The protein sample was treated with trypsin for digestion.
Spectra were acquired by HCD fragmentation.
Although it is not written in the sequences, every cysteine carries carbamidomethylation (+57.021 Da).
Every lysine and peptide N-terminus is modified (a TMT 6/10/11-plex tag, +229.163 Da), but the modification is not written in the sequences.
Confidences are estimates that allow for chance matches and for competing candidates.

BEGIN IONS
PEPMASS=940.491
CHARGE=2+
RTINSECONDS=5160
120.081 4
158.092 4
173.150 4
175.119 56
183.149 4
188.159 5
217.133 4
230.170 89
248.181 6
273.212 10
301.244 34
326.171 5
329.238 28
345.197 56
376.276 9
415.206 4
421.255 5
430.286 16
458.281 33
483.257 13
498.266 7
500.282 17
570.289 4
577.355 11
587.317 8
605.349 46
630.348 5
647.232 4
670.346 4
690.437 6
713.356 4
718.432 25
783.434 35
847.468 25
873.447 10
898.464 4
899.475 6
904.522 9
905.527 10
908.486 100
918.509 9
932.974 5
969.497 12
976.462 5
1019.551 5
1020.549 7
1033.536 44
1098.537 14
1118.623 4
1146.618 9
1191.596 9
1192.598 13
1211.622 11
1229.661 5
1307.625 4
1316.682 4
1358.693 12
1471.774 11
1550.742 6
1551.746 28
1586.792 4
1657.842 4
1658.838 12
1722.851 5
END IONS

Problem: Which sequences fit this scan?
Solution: DLFIEADLM(ox)SPLDR, very high

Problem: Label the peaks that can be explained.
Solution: y_1 +R at 175.119, y_4 +PLD at 500.282, y_5 +S at 587.317, b_1 +D at 345.197, b_2 +L at 458.281, b_3 +F at 605.349, b_4 +I at 718.432, b_5 +E at 847.468, b_6 +A at 918.509, b_7 +D at 1033.536, b_8 +L at 1146.618, y_1-NH3 at 158.092, y_4-NH3 at 483.257, y_5-NH3 at 570.289, y_6-CH4SO at 670.346, y_7-CH4SO at 783.434, y_8-CH4SO at 898.464, y_9-CH4SO at 969.497, y_10-CH4SO at 1098.537, y_11-CH4SO at 1211.622, y_12-CH4SO at 1358.693, y_13-CH4SO at 1471.774, b_9-CH4SO at 1229.661, a_2 at 430.286, a_3 at 577.355, a_4 at 690.437, a_8 at 1118.623, precursor-CH4SO++ at 908.486, int(PLD) at 326.171, Imm-F at 120.081, intact tag at 230.170

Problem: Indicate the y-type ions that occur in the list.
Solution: y1, y4 and y5.

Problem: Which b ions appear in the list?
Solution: b1, b2, b3, b4, b5, b6, b7 and b8.

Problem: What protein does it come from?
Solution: Vacuolar protein sorting-associated protein 33B (VPS33B, Q9H267, Homo sapiens), residues 38 to 51; the same sequence is also encoded elsewhere (other genes: 1).

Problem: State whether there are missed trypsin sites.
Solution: Zero missed sites.